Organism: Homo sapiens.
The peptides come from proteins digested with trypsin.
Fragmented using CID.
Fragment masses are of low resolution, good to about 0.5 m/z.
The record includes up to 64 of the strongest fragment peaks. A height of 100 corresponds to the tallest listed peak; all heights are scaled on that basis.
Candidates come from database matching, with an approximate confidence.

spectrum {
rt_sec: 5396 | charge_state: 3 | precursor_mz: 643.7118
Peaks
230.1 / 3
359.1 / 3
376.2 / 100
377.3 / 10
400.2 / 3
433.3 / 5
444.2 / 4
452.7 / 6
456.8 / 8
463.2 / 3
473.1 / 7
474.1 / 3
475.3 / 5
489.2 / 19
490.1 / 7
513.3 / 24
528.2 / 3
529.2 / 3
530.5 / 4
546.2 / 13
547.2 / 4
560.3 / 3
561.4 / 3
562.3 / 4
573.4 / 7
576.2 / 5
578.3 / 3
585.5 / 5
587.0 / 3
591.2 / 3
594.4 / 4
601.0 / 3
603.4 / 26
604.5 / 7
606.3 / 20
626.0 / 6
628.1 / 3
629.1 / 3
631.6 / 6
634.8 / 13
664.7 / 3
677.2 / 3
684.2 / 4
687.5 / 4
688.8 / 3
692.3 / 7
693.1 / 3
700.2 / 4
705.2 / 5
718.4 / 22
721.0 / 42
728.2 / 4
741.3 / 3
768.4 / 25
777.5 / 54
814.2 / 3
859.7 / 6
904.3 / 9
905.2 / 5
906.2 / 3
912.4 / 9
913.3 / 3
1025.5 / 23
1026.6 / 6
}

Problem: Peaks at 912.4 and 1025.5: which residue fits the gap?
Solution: The residue matching the gap of 113.1 is leucine or isoleucine (L/I), residue mass 113.1.

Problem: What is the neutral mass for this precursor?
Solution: Neutral mass: 1928.114 Da; formula: (m/z − 1.00728) × 3.

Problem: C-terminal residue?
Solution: Residue: lysine (K).

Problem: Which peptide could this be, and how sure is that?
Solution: (+229.16)-QGGLVDLLWDGGLK(+229.16)
Probability correct: 99%

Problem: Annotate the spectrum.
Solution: 376.2 [y1 +K(+229.16)], 489.2 [y2 +L], 546.2 [y3 +G], 603.4 [y4 +G], 718.4 [y5 +D], 904.3 [y6 +W], 684.2 [b5], 912.4 [b7 +DL], 456.8 [b7^2+], 1025.5 [b8 +L], 513.3 [b8^2+], 606.3 [b9^2+ +W], 721.0 [b12^2+ +DGG], 777.5 [b13^2+ +L], 768.4 [b13-H2O^2+], 444.2 [a3], 377.3 [y1 iso1], 490.1 [y2 iso1], 547.2 [y3 iso1], 604.5 [y4 iso1], 905.2 [y6 iso1], 913.3 [b7 iso1], 1026.6 [b8 iso1]